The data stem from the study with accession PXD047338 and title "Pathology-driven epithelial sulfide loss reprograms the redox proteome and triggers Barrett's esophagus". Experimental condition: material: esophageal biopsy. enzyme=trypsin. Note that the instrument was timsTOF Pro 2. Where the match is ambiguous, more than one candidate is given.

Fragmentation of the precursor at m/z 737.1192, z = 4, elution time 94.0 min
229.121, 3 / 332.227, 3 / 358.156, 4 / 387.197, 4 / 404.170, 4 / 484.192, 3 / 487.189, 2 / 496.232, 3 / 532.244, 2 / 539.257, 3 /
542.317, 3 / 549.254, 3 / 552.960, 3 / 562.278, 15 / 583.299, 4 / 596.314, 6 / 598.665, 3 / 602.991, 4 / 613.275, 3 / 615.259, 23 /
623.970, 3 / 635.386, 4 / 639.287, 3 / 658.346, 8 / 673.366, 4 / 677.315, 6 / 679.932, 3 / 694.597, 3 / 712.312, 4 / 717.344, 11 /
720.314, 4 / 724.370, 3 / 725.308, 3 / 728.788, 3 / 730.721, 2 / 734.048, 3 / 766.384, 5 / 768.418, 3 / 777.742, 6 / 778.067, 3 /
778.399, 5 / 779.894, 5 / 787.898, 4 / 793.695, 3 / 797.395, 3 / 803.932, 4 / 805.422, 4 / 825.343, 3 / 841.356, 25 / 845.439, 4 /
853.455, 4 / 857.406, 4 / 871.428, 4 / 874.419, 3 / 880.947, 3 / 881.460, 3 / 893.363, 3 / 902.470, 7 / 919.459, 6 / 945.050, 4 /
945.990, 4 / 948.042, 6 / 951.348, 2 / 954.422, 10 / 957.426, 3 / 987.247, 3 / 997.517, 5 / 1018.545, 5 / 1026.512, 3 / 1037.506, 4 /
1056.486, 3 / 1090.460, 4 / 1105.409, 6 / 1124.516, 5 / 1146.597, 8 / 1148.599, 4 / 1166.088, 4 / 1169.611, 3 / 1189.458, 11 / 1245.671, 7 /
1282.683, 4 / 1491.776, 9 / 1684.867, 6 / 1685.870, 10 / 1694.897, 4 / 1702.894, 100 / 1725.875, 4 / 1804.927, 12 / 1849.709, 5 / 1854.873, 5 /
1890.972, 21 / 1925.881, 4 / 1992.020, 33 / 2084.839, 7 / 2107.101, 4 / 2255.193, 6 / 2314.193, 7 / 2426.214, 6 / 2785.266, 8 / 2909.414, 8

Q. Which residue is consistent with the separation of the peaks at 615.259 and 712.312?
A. Peak-to-peak difference 97.053; matches proline (P), residue mass 97.053.

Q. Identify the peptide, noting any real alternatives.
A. VEEQEPELTSTPNFVVEVIKN(deam)DDGKK
Probability correct: 0.98

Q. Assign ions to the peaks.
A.
1702.894: y15
1992.020: y18
841.356: b7
615.259: b5
1890.972: y17
562.278: y5
1685.870: y15-NH3
1491.776: y13
1146.597: y10
1245.671: y11
2314.193: y21-NH3
902.470: y16^2+
677.315: y6
777.742: y21^3+
1684.867: y15-H2O
1124.516: b10-H2O
358.156: b3
712.312: b6
945.990: y17^2+
1166.088: y21^2+
332.227: y3
229.121: b2